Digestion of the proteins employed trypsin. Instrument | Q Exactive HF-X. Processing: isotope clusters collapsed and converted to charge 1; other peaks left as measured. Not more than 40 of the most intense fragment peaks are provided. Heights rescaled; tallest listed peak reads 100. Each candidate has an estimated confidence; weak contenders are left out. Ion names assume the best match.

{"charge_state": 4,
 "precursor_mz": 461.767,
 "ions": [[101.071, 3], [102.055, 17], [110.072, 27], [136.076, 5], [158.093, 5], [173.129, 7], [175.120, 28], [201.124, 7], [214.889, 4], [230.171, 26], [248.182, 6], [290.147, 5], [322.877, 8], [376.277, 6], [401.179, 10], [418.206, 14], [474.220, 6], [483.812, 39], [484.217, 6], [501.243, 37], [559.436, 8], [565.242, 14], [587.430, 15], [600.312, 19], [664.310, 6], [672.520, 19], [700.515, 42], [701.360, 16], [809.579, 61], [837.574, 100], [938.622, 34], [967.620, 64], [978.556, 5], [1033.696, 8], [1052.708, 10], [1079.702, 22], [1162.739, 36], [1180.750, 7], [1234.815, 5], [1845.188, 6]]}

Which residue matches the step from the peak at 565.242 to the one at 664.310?
A residue mass of 99.068, that of valine (V), matches the observed gap of 99.068.

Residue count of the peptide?
11 residues long.

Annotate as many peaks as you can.
* 175.12 = y1 +R
* 290.15 = y2 +D
* 418.21 = y3 +Q
* 565.24 = y4 +M[+15.9949]
* 664.31 = y5 +V
* 587.43 = b1 +[+229.1629]-K[+229.1629]
* 700.52 = b2 +L
* 837.57 = b3 +H
* 483.81 = b4^2+ +E
* 322.88 = b4^3+
* 1079.70 = b5 +L
* 1180.75 = b6 +T
* 158.09 = y1-NH3
* 401.18 = y3-NH3
* 501.24 = y4-CH4SO
* 600.31 = y5-CH4SO
* 701.36 = y6-CH4SO
* 1162.74 = b6-H2O
* 559.44 = a1
* 672.52 = a2
* 809.58 = a3
* 173.13 = internal TV-CO
* 201.12 = internal TV
* 101.07 = Imm-Q
* 102.06 = Imm-E
* 110.07 = Imm-H
* 230.17 = tag ion

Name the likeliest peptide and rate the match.
[+229.1629]-K[+229.1629]LHELTVM[+15.9949]QDR - 0.99